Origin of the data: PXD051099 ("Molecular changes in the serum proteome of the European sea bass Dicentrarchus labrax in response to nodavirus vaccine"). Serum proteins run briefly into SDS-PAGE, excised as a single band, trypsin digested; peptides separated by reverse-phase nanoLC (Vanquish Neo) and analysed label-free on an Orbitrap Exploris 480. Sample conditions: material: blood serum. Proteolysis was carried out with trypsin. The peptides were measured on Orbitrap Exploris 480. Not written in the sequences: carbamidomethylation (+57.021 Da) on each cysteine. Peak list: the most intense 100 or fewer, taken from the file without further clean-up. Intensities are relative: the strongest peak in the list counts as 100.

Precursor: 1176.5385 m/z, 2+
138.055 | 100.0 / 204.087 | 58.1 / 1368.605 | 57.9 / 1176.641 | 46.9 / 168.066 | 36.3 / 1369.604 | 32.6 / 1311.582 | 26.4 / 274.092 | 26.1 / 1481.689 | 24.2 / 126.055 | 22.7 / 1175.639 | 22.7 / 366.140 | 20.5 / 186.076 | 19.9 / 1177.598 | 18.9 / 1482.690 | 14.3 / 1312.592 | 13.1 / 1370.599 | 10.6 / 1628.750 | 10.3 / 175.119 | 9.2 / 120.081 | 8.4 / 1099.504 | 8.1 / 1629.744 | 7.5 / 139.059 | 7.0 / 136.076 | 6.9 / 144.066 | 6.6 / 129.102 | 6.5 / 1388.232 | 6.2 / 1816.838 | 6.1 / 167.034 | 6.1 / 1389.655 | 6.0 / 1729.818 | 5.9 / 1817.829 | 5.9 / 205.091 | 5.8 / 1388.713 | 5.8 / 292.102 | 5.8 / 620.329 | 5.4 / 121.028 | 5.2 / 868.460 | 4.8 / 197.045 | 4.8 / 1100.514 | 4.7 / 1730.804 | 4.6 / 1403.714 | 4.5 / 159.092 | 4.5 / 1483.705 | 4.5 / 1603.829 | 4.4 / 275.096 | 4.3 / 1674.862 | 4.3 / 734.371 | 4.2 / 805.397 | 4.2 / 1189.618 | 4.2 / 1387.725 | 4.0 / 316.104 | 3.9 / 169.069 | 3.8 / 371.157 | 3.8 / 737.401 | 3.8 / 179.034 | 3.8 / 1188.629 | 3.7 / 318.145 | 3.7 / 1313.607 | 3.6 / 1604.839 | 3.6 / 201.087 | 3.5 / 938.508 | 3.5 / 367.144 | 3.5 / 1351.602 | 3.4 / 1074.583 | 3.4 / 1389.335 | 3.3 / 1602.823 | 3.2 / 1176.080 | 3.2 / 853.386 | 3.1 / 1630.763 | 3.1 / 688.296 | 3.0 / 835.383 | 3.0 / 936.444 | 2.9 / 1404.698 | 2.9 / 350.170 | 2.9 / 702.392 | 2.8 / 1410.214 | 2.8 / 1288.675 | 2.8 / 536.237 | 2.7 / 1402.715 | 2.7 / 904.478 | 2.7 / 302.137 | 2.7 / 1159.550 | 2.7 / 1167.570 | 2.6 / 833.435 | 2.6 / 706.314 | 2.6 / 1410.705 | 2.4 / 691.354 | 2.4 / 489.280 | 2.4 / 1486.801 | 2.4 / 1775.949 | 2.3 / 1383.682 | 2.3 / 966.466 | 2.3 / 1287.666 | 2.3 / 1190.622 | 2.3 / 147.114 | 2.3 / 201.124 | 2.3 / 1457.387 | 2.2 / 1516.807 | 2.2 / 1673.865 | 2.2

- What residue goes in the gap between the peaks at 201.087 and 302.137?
  The interval measures 101.050 and matches threonine (T), residue mass 101.048.

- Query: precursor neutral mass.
  The calculation (m/z − 1.00728) × 2 returns 2351.062 Da.

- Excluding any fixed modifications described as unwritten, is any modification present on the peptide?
  Modifications to report: none.

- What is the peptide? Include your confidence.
  AETSFSTFLGPDYMNAMNSLR
Certainty: 99%

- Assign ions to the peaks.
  [(1368.605, "y12"), (1369.604, "y12 iso1"), (1311.582, "y11"), (1481.689, "y13"), (1482.690, "y13 iso1"), (1312.592, "y11 iso1"), (1370.599, "y12 iso2"), (1628.750, "y14"), (175.119, "y1"), (120.081, "F immonium"), (1099.504, "y9"), (1629.744, "y14 iso1"), (136.076, "Y immonium"), (1816.838, "y16"), (1729.818, "y15"), (1817.829, "y16 iso1"), (620.329, "y5"), (1100.514, "y9 iso1"), (1483.705, "y13 iso2"), (805.397, "y7"), (371.157, "b4-H2O"), (201.087, "b2"), (853.386, "b8-H2O"), (936.444, "y8"), (536.237, "b5"), (302.137, "b3"), (706.314, "b7-H2O"), (691.354, "y6"), (489.280, "y4"), (966.466, "b9-H2O")]

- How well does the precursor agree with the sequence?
  The theoretical value, m/z 1176.5354, yields a relative error of +2.6 ppm.

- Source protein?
  Serotransferrin (A0A8C4EL87), residues 681 to 701 (not unique: other genes encoding it, 6).

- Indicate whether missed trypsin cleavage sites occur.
  The peptide contains none.

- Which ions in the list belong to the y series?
  y1, y4, y5, y6, y7, y8, y9, y11, y12, y13, y14, y15 and y16.